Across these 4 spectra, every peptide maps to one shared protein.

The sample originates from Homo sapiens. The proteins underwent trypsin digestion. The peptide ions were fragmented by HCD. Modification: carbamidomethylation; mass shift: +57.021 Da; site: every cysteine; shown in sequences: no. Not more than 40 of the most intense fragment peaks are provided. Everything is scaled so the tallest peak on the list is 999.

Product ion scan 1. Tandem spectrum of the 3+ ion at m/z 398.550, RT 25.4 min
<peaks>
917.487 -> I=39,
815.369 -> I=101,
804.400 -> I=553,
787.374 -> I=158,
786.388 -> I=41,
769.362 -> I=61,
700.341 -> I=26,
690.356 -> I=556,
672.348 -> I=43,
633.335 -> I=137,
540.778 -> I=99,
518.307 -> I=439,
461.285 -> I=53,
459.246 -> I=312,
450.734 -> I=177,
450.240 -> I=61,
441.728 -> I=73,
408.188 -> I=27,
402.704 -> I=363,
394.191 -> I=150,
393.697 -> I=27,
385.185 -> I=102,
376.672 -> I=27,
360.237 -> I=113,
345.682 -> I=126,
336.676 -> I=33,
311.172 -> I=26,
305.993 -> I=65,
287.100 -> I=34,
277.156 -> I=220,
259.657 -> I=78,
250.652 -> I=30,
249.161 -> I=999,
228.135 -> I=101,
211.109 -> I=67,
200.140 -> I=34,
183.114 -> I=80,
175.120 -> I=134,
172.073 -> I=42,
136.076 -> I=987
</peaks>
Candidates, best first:
- LYLNGDGTGKR | confident, 99%
Fragment ions: imm(Y) = 136.076, int. NG = 172.073, y_1 = 175.120, int. LN-CO = 200.140, int. LN = 228.135, a_2 = 249.161, y_5-H2O++ = 250.652, y_5++ = 259.657, b_2 = 277.156, int. NGD = 287.100, y_7-H2O++ = 336.676, y_7++ = 345.682, y_3 = 360.237, y_8-H2O++ = 393.697, y_8-NH3++ = 394.191, y_8++ = 402.704, y_9-H2O++ = 450.240, y_9-NH3++ = 450.734, y_9++ = 459.246, y_4 = 461.285, y_5 = 518.307, y_10++ = 540.778, y_6 = 633.335, y_7-H2O = 672.348, y_7 = 690.356, y_8-H2O = 786.388, y_8-NH3 = 787.374, y_8 = 804.400, y_9 = 917.487

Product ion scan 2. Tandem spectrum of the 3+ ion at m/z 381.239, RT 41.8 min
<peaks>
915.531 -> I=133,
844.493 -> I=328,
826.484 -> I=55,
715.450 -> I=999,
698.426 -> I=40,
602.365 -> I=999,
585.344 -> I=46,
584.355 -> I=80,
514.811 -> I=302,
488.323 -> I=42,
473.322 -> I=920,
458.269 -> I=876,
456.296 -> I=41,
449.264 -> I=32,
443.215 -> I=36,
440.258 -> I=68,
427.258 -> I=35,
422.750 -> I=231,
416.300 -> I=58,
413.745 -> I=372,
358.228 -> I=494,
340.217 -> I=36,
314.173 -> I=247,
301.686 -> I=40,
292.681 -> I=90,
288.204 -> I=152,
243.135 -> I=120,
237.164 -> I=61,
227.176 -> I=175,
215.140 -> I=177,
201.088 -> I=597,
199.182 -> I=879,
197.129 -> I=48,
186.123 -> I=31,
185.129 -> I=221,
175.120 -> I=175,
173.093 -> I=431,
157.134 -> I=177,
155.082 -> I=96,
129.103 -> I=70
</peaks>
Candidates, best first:
- LLAELEGKLR | confident, 99%
Fragment ions: int. LA-CO = 157.134, int. AE-CO = 173.093, y_1 = 175.120, int. LA = 185.129, int. GK = 186.123, a_2 = 199.182, int. AE = 201.088, int. EL-CO = 215.140, b_2 = 227.176, y_4++ = 237.164, int. EL = 243.135, y_2 = 288.204, y_5-H2O++ = 292.681, y_5++ = 301.686, int. LAE = 314.173, y_6++ = 358.228, y_7-H2O++ = 413.745, y_3 = 416.300, y_7++ = 422.750, b_4 = 427.258, int. AELE = 443.215, y_8-H2O++ = 449.264, y_4-NH3 = 456.296, y_8++ = 458.269, y_4 = 473.322, y_9++ = 514.811, y_5-H2O = 584.355, y_5-NH3 = 585.344, y_5 = 602.365, y_6-NH3 = 698.426, y_6 = 715.450, y_7-H2O = 826.484, y_7 = 844.493, y_8 = 915.531

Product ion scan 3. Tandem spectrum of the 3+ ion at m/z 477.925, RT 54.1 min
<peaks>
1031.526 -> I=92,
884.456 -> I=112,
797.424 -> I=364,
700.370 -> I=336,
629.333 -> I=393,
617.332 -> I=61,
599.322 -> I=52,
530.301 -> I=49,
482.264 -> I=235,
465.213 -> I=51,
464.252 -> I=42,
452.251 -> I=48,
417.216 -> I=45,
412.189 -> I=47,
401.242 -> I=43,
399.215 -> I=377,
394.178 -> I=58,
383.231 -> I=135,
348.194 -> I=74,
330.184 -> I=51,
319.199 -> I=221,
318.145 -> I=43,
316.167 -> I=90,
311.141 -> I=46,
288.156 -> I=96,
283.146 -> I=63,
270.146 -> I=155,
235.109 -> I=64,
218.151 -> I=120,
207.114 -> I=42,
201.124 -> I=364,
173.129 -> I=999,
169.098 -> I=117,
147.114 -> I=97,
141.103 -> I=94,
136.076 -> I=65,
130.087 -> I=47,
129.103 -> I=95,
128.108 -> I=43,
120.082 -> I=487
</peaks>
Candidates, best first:
- TVSLFSPAFYTAK | confident, 99%
Fragment ions: imm(F) = 120.082, y_1-H2O = 129.103, y_1-NH3 = 130.087, imm(Y) = 136.076, int. PA-CO = 141.103, y_1 = 147.114, int. PA = 169.098, a_2 = 173.129, b_2 = 201.124, int. FS-CO = 207.114, y_2 = 218.151, int. FS = 235.109, b_3-H2O = 270.146, int. FY-CO = 283.146, b_3 = 288.156, int. FY = 311.141, int. PAF = 316.167, y_3 = 319.199, int. SLF-H2O = 330.184, int. SLF = 348.194, b_4-H2O = 383.231, int. FYT-H2O = 394.178, y_7++ = 399.215, b_4 = 401.242, int. FYT = 412.189, y_4-H2O = 464.252, y_4 = 482.264, b_5-H2O = 530.301, b_6-H2O = 617.332, y_5 = 629.333, y_6 = 700.370, y_7 = 797.424, y_8 = 884.456, y_9 = 1031.526

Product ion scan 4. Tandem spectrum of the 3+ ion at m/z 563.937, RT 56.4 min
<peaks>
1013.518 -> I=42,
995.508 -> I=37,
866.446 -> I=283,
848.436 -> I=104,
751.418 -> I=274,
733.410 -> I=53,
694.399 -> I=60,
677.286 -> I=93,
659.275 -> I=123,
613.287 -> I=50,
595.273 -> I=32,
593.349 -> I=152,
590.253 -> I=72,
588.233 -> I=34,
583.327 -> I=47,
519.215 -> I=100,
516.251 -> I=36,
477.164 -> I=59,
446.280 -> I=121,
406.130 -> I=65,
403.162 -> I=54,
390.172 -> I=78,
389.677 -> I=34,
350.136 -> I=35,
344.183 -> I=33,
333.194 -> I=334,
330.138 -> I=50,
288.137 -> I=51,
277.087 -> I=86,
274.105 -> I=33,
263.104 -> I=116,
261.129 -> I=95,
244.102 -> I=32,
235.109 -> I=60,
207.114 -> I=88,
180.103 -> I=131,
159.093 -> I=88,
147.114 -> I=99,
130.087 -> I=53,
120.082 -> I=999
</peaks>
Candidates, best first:
- LM(ox)EEASFDGTFLWK | confident, 99%
Fragment ions: imm(F) = 120.082, y_1-NH3 = 130.087, y_1 = 147.114, imm(W) = 159.093, int. SF-CO = 207.114, int. SF = 235.109, b_2 = 261.129, int. FD = 263.104, int. DGT = 274.105, int. M(ox)E = 277.087, y_2 = 333.194, int. SFD = 350.136, b_3 = 390.172, int. M(ox)EE = 406.130, y_3 = 446.280, b_4 = 519.215, b_5 = 590.253, y_4 = 593.349, b_6-CH4SO = 613.287, b_6-H2O = 659.275, b_6 = 677.286, y_5 = 694.399, y_6-H2O = 733.410, y_6 = 751.418, y_7-H2O = 848.436, y_7 = 866.446, y_8-H2O = 995.508, y_8 = 1013.518

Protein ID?
TNF receptor-associated factor 1 (TRAF1, Q13077).

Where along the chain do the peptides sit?
LLAELEGKLR (186-195), LMEEASFDGTFLWK (259-272), TVSLFSPAFYTAK (288-300), LYLNGDGTGKR (309-319).

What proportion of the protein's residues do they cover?
48 of its 416 residues (12%).